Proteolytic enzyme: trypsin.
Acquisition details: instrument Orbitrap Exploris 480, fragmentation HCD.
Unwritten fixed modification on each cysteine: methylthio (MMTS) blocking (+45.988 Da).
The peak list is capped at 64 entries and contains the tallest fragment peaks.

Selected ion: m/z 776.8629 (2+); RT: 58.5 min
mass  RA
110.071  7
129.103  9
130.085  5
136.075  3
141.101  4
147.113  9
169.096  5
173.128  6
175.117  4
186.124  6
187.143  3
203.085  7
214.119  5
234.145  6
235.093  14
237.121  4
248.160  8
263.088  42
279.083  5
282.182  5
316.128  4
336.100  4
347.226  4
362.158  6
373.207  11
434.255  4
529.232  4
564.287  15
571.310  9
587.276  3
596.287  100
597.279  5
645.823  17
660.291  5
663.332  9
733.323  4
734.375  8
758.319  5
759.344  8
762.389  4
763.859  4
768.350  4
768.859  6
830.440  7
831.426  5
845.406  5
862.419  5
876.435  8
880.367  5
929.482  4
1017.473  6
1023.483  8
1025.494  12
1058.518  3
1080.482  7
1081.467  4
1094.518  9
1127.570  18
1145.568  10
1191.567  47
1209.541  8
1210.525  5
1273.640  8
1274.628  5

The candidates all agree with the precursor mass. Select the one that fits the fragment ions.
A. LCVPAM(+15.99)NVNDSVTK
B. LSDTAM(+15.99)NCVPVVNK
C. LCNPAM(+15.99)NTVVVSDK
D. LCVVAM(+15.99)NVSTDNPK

Answer: A, LCVPAM(+15.99)NVNDSVTK.

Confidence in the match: 99%
Peaks accounted for:
  147.113 y(1)
  248.160 y(2)
  347.226 y(3)
  434.255 y(4)
  663.332 y(6)
  762.389 y(7)
  876.435 y(8)
  1023.483 y(9)
  1094.518 y(10)
  1191.567 y(11)
  596.287 y(11)++
  645.823 y(12)++
  263.088 b(2)
  362.158 b(3)
  129.103 y(1)-H2O
  130.085 y(1)-NH3
  1127.570 y(11)-CH4SO
  564.287 y(11)-CH4SO++
  587.276 y(11)-H2O++
  235.093 a(2)
  768.350 parent-NH3++
  141.101 internal PA-CO
  169.096 internal PA
  186.124 internal NV-CO
  214.119 internal NV
  768.859 parent-NH3++ isotope